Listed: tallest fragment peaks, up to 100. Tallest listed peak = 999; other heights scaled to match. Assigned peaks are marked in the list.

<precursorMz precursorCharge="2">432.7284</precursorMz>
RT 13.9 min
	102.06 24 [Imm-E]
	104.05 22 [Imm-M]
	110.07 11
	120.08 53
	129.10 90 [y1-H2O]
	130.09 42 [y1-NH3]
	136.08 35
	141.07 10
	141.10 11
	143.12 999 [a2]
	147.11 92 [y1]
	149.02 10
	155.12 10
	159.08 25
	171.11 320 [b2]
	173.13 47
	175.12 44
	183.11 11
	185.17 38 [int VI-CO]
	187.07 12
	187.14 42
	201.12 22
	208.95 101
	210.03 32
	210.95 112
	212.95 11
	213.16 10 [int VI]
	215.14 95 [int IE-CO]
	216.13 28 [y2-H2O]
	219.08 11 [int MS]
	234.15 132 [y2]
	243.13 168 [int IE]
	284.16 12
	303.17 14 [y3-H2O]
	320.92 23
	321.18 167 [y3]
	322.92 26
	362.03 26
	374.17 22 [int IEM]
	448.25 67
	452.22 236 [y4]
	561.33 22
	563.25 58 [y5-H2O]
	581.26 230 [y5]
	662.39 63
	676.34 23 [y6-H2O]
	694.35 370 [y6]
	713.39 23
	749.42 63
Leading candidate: AVIEMSSK
P(correct): 99%
Modified residues: none; Precursor error: -0.0 ppm; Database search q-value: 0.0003; Organism: Homo sapiens; Observed mass: 863.442 Da

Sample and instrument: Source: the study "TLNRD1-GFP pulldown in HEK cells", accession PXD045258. Species: Homo sapiens. Sample details: strain: HEK293T; material: cell lysate; genotype: transient expression of GFP-TLNRD1; treatment: GFP-TLNRD1 bait; medium: DMEM with 10% fetal bovine serum; extract: GFP-Trap pulldown. The sample was digested using trypsin. The peptide ions were fragmented by HCD; the mass spectrometer was Orbitrap Fusion Lumos.